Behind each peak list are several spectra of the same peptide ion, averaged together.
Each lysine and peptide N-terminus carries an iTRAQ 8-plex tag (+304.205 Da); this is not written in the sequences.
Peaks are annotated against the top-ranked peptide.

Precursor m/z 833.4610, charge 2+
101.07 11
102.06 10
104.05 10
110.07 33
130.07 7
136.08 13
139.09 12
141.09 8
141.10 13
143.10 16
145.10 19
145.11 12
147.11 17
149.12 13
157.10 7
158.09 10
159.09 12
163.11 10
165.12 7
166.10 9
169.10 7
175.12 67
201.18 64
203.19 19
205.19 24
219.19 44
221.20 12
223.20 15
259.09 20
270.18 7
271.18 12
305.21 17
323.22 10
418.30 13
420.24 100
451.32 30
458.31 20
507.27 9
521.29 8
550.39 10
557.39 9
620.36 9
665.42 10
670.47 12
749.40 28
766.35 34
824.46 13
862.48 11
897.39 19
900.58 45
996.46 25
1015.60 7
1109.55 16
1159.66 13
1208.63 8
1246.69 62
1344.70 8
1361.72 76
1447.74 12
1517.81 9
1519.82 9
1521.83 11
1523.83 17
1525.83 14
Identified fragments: y1 +R (175.12), y4 +GLL (458.31), y5 +V (557.39), y6 +L (670.47), y8 +MV (900.58), y9 +D (1015.60), y11 +GS (1159.66), y12 +S (1246.69), b1 +D (420.24), b2 +S (507.27), b5 +GSD (766.35), b6 +M (897.39), b7 +V (996.46), b8 +L (1109.55), b9 +V (1208.63), y1-NH3 (158.09), y2-NH3 (271.18), prec-H2O^2 (824.46), LVG internal (270.18), immonium M (104.05), whole tag (305.21)
Shortlist:
1) DSGSDMVLVGLLR, probability 99%
Mods: only the fixed ones | Elemental formula: C64[13C]7H124N19[15N]O23S | Protein match: Hypoxanthine phosphoribosyltransferase (hpt, P0A9M2) | Location: 31-43 | Taxon: Escherichia coli

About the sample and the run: Species: Escherichia coli. The peptide ions were fragmented by HCD.